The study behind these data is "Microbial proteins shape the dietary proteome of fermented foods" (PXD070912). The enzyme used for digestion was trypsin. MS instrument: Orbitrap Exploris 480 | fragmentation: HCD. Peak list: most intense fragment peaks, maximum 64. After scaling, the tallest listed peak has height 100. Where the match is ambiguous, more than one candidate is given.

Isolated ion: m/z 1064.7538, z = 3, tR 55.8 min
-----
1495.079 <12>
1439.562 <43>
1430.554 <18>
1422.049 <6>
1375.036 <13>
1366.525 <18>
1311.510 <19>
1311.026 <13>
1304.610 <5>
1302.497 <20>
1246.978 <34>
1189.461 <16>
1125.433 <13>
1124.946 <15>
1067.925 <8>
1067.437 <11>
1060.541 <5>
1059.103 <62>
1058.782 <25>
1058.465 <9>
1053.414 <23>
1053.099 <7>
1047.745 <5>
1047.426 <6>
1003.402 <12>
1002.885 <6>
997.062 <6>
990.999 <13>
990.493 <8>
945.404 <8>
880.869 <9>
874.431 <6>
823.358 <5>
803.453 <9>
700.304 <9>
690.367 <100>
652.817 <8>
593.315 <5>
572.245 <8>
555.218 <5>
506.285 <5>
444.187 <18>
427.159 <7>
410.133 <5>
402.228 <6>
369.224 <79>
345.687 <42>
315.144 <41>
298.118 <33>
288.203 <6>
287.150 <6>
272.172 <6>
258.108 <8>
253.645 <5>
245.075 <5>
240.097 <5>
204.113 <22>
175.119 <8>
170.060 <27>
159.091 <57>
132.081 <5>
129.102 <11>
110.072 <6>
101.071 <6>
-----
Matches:
1) WQEQQDEDEDEDE[Dehydrated]DDEDEQIPSHPPR, probability 0.35
2) WQEQQDEDEDEDED[Dehydrated]DEDEQIPSHPPR, probability 0.25
3) WQEQQDEDEDEDEDD[Dehydrated]EDEQIPSHPPR, probability 0.25
The doubt is over which residue is modified.
Neutral mass: 3191.240 Da
Fragment matches, assuming the first: y1 at 175.119; y2 at 272.172; y3 at 369.224; y4 at 506.285; y4^2+ at 253.645; y5 at 593.315; y6 at 690.367; y6^2+ at 345.687; y7 at 803.453; y7^2+ at 402.228; y9 at 1060.541; y11 at 1304.610; y11^2+ at 652.817; y14^2+ at 823.358; y15^2+ at 880.869; y16^2+ at 945.404; y18^2+ at 1067.437; y19^2+ at 1124.946; y20^2+ at 1189.461; y21^2+ at 1246.978; y23^2+ at 1375.036; y24^2+ at 1439.562; b2 at 315.144; b3 at 444.187; b4 at 572.245; b5 at 700.304; y22-NH3^2+ at 1302.497; y23-NH3^2+ at 1366.525; y24-H2O^2+ at 1430.554; y25-NH3^2+ at 1495.079; b2-NH3 at 298.118; b3-NH3 at 427.159; b4-NH3 at 555.218; a2 at 287.150; int(QE-H2O) at 240.097; int(DE) at 245.075; int(QE) at 258.108; imm Q at 101.071; imm H at 110.072; imm W at 159.091